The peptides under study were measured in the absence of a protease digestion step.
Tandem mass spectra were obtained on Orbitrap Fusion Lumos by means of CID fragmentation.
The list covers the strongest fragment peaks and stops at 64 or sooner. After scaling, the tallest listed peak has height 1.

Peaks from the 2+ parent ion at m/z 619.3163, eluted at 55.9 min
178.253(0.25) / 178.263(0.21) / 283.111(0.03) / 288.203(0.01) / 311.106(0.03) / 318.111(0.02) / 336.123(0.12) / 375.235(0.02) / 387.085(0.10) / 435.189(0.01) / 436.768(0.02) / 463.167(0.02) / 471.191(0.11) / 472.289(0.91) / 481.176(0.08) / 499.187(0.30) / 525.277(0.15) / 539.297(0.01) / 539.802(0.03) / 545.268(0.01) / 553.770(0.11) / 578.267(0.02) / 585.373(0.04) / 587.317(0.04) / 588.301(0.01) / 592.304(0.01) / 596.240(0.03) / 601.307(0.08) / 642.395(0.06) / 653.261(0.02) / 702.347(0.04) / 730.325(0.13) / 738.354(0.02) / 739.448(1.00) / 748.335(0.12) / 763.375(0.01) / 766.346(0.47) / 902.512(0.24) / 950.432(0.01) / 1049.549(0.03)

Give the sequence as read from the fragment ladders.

Given a precursor m/z of 619.3163 and a charge of 2+, the neutral mass equals 1236.618 Da.

In the y series, reading runs from the C-terminus and begins at water plus a proton (19.018):
y2 288.203: +269.185 = a gap (could be L/I + R, in either order)
y3 375.235: +87.032 = S
y4 472.289: +97.054 = P
y5 585.373: +113.084 = L/I
y6 642.395: +57.022 = G
y7 739.448: +97.053 = P
y8 902.512: +163.064 = Y
y9 1049.549: +147.037 = M(+15.99)
Spacing between the final y ion and MH+: 188.08 = a gap (could be G + M, or S + T, in either order)

b series read N-terminus first; origin at a proton (1.007):
b? 336.123: +335.116 = an unread stretch
b? 499.187: +163.064 = Y
b? 596.240: +97.053 = P
b? 653.261: +57.021 = G
b? 766.346: +113.085 = L/I
b? 950.432: +184.086 = a gap (could be P + S, in either order)
Delta (MH+ - H2O - last b): 269.18 = a gap (could be L/I + R, in either order)

Partial sequence: (188.08 Da)M[+15.9949]YPGLPS(269.185 Da). Leu and Ile weigh the same, so both are written L.

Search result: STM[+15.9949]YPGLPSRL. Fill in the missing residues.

188.08: ST, 188.080 by calculation
269.185: RL, 269.185 by calculation
Its calculated mass is 1236.617 Da, and the precursor gives 1236.618.

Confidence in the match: very high, 99%
Peaks accounted for: internal M[+15.9949]Y-CO 283.111, y2 288.203, internal M[+15.9949]Y 311.106, b3-H2O 318.111, b3 336.123, y3 375.235, b4-CH4SO 435.189, a4 471.191, y4 472.289, b4-H2O 481.176, b4 499.187, y9^2 525.277, b10^2 553.770, y5 585.373, precursor-CH4SO^2 587.317, b5 596.240, y6 642.395, b6 653.261, b7-CH4SO 702.347, a7 738.354, y7 739.448, b7-H2O 748.335, b7 766.346, y8 902.512, b9 950.432, y9 1049.549